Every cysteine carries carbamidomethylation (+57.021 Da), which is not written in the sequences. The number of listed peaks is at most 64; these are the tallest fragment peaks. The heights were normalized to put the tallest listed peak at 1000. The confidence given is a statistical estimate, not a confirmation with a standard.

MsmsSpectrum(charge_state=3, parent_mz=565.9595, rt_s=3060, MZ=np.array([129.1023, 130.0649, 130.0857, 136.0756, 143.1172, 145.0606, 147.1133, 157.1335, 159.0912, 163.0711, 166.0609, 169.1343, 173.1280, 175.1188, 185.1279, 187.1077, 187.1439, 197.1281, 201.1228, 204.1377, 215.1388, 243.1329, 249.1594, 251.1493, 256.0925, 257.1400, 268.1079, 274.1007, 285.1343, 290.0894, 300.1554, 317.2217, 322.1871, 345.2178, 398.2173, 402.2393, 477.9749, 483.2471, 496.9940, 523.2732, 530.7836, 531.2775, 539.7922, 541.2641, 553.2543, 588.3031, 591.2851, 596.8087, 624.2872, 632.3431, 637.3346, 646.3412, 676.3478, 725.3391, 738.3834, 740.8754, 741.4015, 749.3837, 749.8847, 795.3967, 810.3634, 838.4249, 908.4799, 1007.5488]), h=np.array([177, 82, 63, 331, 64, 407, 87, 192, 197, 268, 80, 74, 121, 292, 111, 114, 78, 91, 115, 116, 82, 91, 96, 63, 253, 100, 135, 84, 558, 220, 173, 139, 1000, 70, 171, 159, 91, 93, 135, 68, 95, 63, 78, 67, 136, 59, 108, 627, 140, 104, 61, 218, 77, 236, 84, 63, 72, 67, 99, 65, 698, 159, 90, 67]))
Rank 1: FHLTEIHSLNVLEGS (high, 90%)
Modified residues: none
Bond coverage: 8 of 14
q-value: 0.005
Source protein: Gamma-crystallin B (CRYGB, P07316)
Position in protein: 117-131
Organism: Homo sapiens
Measured neutral mass: 1694.857 Da
Stretches of unproven order: F1-H2, T4-I6, H7-S8, L12-E13, G14-S15
Assignments: 145.0606 (y2-H2O), 163.0711 (y2), 257.1400 (a2), 274.1007 (y3-H2O), 285.1343 (b2), 300.1554 (internal LEG), 398.2173 (b3), 483.2471 (b8^2+), 530.7836 (b9-H2O^2+), 539.7922 (b9^2+), 588.3031 (b10-NH3^2+), 596.8087 (b10^2+), 637.3346 (b11-H2O^2+), 646.3412 (b11^2+), 741.4015 (b6)

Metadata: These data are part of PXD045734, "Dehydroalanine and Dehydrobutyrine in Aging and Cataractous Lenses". Sample source (organism): Homo sapiens. Sample conditions: material: lens fiber cells; extract: urea-insoluble fraction; lens region: inner nucleus. The protease here was trypsin. MS/MS on Q Exactive, fragmentation by HCD.